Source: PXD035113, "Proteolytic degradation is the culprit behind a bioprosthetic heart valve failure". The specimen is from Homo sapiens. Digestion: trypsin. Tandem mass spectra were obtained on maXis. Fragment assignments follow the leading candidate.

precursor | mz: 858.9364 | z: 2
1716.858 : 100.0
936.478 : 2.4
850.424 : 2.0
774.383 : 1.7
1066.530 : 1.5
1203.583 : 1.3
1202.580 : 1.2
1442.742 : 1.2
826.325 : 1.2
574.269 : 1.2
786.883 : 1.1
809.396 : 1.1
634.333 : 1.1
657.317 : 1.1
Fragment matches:
936.478 → y(9)
1202.580 → y(11)
657.317 → b(11)++
634.333 → b(5)-H2O
850.424 → precursor-NH3++
1716.858 → precursor
1203.583 → y(11) isotope
Rank 1: [Carbamidomethyl]-LSEKHEGSFIQGAEK, long shot or LSEK[Carbamidomethyl]HEGSFIQGAEK, long shot
The peaks do not settle the modification site.
Measured neutral mass: 1715.858 Da